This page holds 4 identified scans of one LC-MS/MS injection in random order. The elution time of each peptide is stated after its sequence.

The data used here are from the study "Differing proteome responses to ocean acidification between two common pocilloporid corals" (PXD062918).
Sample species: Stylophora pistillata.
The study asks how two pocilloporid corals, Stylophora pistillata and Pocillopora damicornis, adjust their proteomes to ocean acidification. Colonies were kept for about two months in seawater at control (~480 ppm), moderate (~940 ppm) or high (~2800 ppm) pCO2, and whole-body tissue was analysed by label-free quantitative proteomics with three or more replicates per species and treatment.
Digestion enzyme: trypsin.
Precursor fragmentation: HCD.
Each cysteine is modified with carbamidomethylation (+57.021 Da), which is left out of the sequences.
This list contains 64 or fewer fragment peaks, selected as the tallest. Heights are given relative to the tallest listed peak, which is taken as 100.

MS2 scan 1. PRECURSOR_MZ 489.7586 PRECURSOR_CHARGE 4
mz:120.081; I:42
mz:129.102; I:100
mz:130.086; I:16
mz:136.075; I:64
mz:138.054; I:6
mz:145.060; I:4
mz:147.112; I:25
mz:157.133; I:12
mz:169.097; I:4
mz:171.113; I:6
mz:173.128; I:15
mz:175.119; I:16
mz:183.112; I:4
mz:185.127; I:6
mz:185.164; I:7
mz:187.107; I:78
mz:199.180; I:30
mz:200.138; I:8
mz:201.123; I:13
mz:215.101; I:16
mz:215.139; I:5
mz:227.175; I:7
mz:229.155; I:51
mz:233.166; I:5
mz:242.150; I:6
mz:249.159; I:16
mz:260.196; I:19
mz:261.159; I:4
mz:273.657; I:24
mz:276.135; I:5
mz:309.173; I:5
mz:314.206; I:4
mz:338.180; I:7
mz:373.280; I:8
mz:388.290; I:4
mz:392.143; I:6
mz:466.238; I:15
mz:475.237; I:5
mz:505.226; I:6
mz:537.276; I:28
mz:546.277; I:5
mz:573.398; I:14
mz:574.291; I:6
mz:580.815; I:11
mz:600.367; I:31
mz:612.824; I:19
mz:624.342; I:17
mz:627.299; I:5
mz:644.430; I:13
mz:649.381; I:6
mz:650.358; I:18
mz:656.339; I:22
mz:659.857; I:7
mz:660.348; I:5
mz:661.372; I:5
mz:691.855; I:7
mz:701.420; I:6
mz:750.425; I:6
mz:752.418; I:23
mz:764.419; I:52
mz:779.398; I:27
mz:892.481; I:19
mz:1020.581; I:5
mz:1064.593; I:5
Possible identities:
1. AM[Oxidation]KQVAGSM[Oxidation]KLELAQYR [very strong]
Labelled peaks:
| m/z | ion |
|---|---|
| 175.119 | y1 |
| 338.180 | y2 |
| 466.238 | y3 |
| 537.276 | y4 |
| 650.358 | y5 |
| 779.398 | y6 |
| 892.481 | y7 |
| 1020.581 | y8 |
| 656.339 | y11++ |
| 691.855 | y12++ |
| 475.237 | b4 |
| 574.291 | b5 |
| 659.857 | y12-CH4SO++ |
| 136.075 | imm. Y |
Probable second peptide in the scan: YLQYSITPDKIK/3 at m/z 490.27, with y1 147.112, y2 260.196, y3 388.290, y5 600.367, y6 701.420, y9 1064.593
Recorded at 48.8 min

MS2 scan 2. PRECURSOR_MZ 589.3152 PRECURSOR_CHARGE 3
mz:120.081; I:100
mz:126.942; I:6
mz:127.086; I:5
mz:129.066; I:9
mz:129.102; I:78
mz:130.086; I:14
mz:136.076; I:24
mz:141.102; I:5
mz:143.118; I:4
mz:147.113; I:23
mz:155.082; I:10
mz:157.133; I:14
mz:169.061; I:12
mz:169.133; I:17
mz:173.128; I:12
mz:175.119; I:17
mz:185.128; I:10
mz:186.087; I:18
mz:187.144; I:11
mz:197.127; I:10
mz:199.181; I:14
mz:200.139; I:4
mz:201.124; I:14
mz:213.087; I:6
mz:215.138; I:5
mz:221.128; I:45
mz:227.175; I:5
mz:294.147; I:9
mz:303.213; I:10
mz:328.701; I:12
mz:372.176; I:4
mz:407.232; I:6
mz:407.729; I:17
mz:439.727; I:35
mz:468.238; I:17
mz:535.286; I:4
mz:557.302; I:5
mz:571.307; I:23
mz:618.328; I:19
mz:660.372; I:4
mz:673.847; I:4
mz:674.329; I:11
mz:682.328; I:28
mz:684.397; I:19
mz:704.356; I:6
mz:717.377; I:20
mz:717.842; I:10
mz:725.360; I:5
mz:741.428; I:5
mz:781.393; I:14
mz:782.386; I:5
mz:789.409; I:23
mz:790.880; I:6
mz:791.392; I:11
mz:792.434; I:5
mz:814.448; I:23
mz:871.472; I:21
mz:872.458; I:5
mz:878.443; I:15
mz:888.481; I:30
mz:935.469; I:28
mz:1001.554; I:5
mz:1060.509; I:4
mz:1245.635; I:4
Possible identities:
1. IAKEEIFGPVM[Oxidation]QIM[Oxidation]K [very strong]
Labelled peaks:
| m/z | ion |
|---|---|
| 147.113 | y1 |
| 294.147 | y2 |
| 407.232 | y3 |
| 535.286 | y4 |
| 682.328 | y5 |
| 781.393 | y6 |
| 878.443 | y7 |
| 439.727 | y7++ |
| 935.469 | y8 |
| 468.238 | y8++ |
| 185.128 | b2 |
| 571.307 | b5 |
| 684.397 | b6 |
| 888.481 | b8 |
| 129.102 | y1-H2O |
| 130.086 | y1-NH3 |
| 618.328 | y5-CH4SO |
| 814.448 | y7-CH4SO |
| 407.729 | y7-CH4SO++ |
| 871.472 | y8-CH4SO |
| 157.133 | a2 |
| 127.086 | internal-GP-CO |
| 155.082 | internal-GP |
| 169.133 | internal-PV-CO |
| 197.127 | internal-PV |
| 200.139 | internal-AK |
| 372.176 | internal-EEI |
| 120.081 | imm. F |
Recorded at 54.5 min

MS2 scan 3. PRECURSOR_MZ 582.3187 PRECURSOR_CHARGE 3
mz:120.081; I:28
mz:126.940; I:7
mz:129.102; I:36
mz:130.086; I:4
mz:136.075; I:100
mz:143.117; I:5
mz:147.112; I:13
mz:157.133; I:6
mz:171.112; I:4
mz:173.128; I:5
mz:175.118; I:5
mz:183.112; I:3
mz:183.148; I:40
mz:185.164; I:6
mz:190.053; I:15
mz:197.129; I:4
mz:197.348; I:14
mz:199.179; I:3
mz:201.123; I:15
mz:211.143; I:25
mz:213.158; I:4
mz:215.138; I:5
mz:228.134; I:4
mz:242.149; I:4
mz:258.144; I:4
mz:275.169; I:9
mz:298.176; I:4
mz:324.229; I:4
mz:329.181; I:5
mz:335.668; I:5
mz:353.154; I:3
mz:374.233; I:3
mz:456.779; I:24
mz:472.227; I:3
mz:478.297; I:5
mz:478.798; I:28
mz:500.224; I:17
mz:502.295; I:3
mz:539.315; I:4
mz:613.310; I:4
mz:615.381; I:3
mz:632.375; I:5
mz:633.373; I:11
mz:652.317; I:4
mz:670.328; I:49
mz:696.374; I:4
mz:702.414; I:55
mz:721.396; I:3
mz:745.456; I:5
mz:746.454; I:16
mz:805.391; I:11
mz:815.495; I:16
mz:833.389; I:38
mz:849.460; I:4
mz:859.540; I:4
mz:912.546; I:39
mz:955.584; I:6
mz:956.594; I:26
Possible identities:
1. HSQFIGYPISLQVQK [very strong]
Labelled peaks:
| m/z | ion |
|---|---|
| 147.112 | y1 |
| 275.169 | y2 |
| 374.233 | y3 |
| 502.295 | y4 |
| 615.381 | y5 |
| 702.414 | y6 |
| 815.495 | y7 |
| 912.546 | y8 |
| 456.779 | y8++ |
| 353.154 | b3 |
| 500.224 | b4 |
| 613.310 | b5 |
| 670.328 | b6 |
| 335.668 | b6++ |
| 833.389 | b7 |
| 129.102 | y1-H2O |
| 130.086 | y1-NH3 |
| 258.144 | y2-NH3 |
| 652.317 | b6-H2O |
| 472.227 | a4 |
| 805.391 | a7 |
| 143.117 | internal-IG-CO |
| 171.112 | internal-IG |
| 173.128 | internal-IS-CO |
| 183.112 | internal-IS-H2O |
| 183.148 | internal-PI-CO |
| 201.123 | internal-IS |
| 211.143 | internal-PI |
| 228.134 | internal-QV |
| 242.149 | internal-LQ |
| 298.176 | internal-PIS |
| 329.181 | internal-SLQ |
| 539.315 | internal-PISLQ |
| 120.081 | imm. F |
| 136.075 | imm. Y |
Recorded at 60.1 min

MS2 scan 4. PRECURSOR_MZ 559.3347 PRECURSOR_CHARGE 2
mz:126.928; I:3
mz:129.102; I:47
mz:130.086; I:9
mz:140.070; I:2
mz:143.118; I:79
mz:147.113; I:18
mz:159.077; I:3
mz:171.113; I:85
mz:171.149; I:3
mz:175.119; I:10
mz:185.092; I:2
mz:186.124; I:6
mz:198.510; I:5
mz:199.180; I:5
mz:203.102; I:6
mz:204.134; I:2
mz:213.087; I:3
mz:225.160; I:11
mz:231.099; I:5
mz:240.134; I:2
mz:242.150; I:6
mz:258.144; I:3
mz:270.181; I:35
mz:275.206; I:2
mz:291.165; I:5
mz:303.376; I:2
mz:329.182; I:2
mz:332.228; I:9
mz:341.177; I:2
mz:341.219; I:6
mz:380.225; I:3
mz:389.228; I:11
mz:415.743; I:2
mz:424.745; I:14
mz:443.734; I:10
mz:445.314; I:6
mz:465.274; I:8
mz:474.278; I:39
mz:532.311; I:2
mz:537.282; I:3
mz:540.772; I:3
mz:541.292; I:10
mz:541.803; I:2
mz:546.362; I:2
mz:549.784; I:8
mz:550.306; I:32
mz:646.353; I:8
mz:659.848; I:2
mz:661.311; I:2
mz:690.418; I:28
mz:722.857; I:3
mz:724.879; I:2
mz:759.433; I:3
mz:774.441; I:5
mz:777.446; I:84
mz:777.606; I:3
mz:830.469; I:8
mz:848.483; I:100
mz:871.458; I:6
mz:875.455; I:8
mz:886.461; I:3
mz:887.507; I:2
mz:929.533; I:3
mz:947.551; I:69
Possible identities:
1. AVVASGSTLGKK [very strong]
Labelled peaks:
| m/z | ion |
|---|---|
| 147.113 | y1 |
| 275.206 | y2 |
| 332.228 | y3 |
| 445.314 | y4 |
| 546.362 | y5 |
| 690.418 | y7 |
| 777.446 | y8 |
| 389.228 | y8++ |
| 848.483 | y9 |
| 424.745 | y9++ |
| 947.551 | y10 |
| 474.278 | y10++ |
| 171.113 | b2 |
| 270.181 | b3 |
| 341.219 | b4 |
| 129.102 | y1-H2O |
| 130.086 | y1-NH3 |
| 759.433 | y8-H2O |
| 380.225 | y8-H2O++ |
| 830.469 | y9-H2O |
| 415.743 | y9-H2O++ |
| 929.533 | y10-H2O |
| 465.274 | y10-H2O++ |
| 143.118 | a2 |
| 159.077 | internal-AS |
| 186.124 | internal-GK |
| 240.134 | internal-VAS-H2O |
| 258.144 | internal-VAS |
Recorded at 6.1 min